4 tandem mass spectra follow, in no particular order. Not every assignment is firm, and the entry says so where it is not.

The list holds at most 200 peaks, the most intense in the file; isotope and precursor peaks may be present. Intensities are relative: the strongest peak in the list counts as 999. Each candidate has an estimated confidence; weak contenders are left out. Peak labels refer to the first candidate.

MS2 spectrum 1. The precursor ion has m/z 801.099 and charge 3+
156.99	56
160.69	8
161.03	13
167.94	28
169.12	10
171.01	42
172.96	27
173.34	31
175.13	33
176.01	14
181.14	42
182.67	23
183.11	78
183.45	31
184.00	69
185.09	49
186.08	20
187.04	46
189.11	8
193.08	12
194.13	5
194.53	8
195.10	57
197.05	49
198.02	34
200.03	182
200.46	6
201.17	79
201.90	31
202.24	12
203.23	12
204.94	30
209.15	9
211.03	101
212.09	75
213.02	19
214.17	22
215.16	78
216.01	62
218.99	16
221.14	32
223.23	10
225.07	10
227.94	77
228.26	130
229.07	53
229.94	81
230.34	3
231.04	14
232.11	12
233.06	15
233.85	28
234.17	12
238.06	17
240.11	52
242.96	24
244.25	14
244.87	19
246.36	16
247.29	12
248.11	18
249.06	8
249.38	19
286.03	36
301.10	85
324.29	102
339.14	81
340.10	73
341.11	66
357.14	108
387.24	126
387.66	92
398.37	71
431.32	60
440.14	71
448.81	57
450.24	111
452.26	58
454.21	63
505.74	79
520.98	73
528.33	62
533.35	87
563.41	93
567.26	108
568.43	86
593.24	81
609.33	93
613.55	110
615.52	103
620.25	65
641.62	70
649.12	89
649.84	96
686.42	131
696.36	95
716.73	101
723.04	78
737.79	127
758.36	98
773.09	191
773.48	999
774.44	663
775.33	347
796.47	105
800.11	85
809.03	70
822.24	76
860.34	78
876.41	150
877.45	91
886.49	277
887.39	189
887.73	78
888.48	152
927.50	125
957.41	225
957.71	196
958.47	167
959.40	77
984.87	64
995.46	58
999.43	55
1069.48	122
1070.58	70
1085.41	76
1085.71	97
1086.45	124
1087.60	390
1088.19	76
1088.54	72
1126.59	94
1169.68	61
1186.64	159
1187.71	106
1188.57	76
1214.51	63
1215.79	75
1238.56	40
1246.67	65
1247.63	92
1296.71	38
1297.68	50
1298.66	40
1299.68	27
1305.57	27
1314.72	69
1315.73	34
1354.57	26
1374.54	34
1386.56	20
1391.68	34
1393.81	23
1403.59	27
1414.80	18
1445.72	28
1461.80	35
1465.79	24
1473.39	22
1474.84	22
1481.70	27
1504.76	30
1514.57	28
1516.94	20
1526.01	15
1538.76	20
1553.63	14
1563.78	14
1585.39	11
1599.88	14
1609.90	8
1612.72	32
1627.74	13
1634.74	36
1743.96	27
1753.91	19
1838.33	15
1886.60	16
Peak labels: y1 at 175.13, a2 at 200.03, b2-NH3 at 211.03, b2 at 228.26, y3-H2O at 301.10, y7++ at 387.24, y4 at 450.24, y5 at 563.41, b13++ at 758.36, y7 at 773.48, b7 at 876.41, b7 M+1 at 877.45, y8 at 886.49, y8 M+1 at 887.39, y9 at 957.41, b9-NH3 at 1069.48, b9-NH3 M+1 at 1070.58, b9 at 1086.45, y11 at 1186.64, y11 M+1 at 1187.71, b10 at 1214.51, y12 at 1314.72
What it could be: {"LNYEKPMPIQTQALPIIMSGR at M+1": 0.95}
Modified residues: none
Neutral mass: 2400.275 Da (M+1 peak)
Order not fixed by the main ion series: L1-N2, Y3-M7, P8-I9, T11-Q12, P15-I16, M18-G20

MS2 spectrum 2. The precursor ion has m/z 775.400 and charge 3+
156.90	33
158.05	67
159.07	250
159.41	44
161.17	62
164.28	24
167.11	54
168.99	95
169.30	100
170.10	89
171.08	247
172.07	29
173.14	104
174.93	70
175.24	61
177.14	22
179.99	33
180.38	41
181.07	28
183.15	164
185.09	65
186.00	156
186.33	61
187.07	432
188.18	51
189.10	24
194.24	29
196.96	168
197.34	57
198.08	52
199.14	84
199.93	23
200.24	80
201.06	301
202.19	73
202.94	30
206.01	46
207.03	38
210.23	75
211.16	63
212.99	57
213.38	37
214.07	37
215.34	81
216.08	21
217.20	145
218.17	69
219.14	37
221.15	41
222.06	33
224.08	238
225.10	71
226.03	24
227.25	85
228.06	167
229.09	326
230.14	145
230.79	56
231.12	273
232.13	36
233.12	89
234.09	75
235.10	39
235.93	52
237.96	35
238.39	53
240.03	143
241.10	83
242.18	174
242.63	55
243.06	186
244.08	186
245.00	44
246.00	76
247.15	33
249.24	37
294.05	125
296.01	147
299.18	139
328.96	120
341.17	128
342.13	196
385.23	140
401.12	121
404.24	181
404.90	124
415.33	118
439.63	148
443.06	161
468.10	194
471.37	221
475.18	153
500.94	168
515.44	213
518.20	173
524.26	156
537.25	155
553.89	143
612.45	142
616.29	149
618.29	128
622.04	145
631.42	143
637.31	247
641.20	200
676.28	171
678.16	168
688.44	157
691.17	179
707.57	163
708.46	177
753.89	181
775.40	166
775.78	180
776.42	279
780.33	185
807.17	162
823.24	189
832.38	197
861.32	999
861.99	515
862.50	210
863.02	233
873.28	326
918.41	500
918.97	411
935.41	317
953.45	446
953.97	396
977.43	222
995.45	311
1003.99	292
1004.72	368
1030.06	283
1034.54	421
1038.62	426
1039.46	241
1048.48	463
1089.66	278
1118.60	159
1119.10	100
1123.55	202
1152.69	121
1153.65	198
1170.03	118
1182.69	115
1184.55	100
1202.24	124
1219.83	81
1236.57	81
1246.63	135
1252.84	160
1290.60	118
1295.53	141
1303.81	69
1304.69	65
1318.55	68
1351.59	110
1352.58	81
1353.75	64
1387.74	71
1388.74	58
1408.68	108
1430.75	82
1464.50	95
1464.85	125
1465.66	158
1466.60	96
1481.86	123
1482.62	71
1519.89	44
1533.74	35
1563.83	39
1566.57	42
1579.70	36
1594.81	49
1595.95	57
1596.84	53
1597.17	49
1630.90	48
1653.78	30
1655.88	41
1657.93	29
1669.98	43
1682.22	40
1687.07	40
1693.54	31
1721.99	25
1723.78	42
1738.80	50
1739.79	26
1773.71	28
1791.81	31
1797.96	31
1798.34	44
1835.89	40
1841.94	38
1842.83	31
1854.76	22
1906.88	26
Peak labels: b1 at 171.08, b3++ at 201.06, y2 at 231.12, b2 at 299.18, y4-H2O at 401.12, b6++ at 404.24, b4 at 515.44, b11++ at 676.28, b5 at 678.16, b6 at 807.17, b14++ at 861.32, b15++ or b7-NH3 at 918.41, b7 at 935.41, b16++ at 953.45, b17-H2O++ or b17-NH3++ at 995.45, b17++ at 1003.99, b8 at 1034.54, b18-H2O++ at 1038.62, b10 at 1236.57, y12 at 1290.60, b11 at 1351.59, b11 M+1 at 1352.58, b12 at 1464.85, b14 at 1721.99
What it could be: {"[Carbamidomethyl]-LKTDYEQVSDDIKELATSVI": 0.40, "LK[Carbamidomethyl]TDYEQVSDDIKELATSVI": 0.30, "LKTD[Carbamidomethyl]YEQVSDDIKELATSVI": 0.15, "none of these": 0.15}
Neutral mass: 2323.178 Da

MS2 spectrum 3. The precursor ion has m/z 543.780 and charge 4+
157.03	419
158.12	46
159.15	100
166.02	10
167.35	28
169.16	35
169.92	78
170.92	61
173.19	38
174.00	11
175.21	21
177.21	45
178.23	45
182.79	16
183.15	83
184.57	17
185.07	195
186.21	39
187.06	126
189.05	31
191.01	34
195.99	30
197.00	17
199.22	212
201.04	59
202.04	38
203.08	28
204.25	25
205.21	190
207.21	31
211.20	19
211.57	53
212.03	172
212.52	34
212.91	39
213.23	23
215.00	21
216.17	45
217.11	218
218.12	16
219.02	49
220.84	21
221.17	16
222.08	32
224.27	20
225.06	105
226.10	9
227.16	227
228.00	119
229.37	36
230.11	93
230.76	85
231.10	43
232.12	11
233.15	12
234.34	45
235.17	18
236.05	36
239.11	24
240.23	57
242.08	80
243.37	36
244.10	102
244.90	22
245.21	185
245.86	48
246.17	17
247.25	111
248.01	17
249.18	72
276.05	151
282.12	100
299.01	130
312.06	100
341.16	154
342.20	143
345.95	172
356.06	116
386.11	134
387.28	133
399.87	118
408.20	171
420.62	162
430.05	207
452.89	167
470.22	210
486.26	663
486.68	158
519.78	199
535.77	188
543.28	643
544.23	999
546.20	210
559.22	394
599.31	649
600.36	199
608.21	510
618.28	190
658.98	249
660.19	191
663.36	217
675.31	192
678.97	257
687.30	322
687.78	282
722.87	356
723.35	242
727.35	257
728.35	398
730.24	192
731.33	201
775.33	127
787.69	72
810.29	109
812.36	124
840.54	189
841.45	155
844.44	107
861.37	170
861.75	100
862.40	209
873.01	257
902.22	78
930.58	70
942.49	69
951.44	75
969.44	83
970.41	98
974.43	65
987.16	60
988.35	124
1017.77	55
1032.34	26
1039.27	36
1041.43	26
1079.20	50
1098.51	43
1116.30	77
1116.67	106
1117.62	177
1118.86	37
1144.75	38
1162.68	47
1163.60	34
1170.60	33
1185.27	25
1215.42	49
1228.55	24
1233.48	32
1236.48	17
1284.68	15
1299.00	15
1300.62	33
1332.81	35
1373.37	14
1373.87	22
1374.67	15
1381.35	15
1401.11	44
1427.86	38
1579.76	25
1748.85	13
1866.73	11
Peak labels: a2 at 157.03, b2 at 185.07, b3 at 282.12, y3 at 341.16, y4 at 470.22, b5 at 486.26, y5 or b6 at 599.31, y10++ at 608.21, y11++ at 658.98, y18+++ at 663.36, y12++ at 687.30, y13++ at 722.87, y6 at 727.35, b7 at 728.35, y7 at 840.54, y8-H2O at 951.44, y8 at 969.44, y9-H2O at 1098.51, y9 at 1116.67
What it could be: {"SPPFGLEAGTVFELKEEGHK": 0.98}
Modified residues: none
Neutral mass: 2171.091 Da
Order not fixed by the main ion series: S1-P2, F4-G5, L6-E7, K15-E16, G18-K20

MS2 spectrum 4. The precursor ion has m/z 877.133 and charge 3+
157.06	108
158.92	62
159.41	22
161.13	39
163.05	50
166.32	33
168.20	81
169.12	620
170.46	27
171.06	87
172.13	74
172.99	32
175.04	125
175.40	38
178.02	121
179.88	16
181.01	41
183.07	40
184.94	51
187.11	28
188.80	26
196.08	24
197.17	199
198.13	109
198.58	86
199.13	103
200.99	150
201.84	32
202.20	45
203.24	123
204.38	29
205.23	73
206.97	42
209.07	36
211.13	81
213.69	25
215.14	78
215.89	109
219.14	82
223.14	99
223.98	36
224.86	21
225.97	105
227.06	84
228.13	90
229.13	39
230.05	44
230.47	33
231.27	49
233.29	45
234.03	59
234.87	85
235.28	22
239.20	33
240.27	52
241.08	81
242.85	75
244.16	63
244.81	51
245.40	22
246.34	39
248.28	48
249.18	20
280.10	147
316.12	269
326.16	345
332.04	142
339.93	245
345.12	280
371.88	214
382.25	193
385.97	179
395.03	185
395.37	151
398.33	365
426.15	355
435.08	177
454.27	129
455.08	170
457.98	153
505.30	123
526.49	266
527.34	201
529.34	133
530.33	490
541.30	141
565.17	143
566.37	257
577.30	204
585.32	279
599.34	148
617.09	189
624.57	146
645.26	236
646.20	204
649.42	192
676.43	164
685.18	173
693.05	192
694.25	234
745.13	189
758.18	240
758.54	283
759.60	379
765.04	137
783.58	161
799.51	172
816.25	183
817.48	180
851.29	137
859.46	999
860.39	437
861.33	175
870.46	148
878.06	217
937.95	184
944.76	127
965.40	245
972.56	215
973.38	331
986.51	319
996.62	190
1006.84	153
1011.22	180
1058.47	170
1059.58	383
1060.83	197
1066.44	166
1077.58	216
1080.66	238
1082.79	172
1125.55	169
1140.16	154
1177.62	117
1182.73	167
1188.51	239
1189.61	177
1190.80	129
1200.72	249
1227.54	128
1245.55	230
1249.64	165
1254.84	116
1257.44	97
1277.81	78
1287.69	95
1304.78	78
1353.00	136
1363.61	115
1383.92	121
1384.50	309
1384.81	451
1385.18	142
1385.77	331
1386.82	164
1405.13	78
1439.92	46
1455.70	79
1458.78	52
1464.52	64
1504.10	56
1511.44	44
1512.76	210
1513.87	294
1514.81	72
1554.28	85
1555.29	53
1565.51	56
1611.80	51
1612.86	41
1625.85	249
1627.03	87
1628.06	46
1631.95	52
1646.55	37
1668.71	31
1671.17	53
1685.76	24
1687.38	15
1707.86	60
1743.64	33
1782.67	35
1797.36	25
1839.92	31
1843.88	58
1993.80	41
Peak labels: y1 at 175.04, b4-H2O at 345.12, a6 at 505.30, y4 at 530.33, y5 at 645.26, y12++ at 693.05, y6 at 758.54, y7 at 859.46, y7 M+1 at 860.39, y8 at 972.56, b11-H2O at 986.51, y9 at 1059.58, y10 at 1188.51, y10 M+1 at 1189.61, b14 at 1245.55, y11 at 1287.69, y12 at 1384.81, y13 at 1455.70, y14 at 1512.76, y15 at 1625.85, y15 M+1 at 1627.03, y17 at 1839.92
What it could be: {"GASFAVADATLLGAPVESLTLN[Deamidated]QQVR": 0.90}
Modified residues: deamidation on N22
Neutral mass: 2628.377 Da
Order not fixed by the main ion series: G1-A9, T10-L11, Q23-V25

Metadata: Material from Arabidopsis thaliana was analysed. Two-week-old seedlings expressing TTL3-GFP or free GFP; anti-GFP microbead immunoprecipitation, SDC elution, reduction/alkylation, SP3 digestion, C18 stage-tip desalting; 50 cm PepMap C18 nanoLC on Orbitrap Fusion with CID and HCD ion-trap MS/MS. Peptides were generated by digestion with trypsin. Source instrument: Orbitrap Fusion. Expect fragment mass errors of up to 0.5 m/z.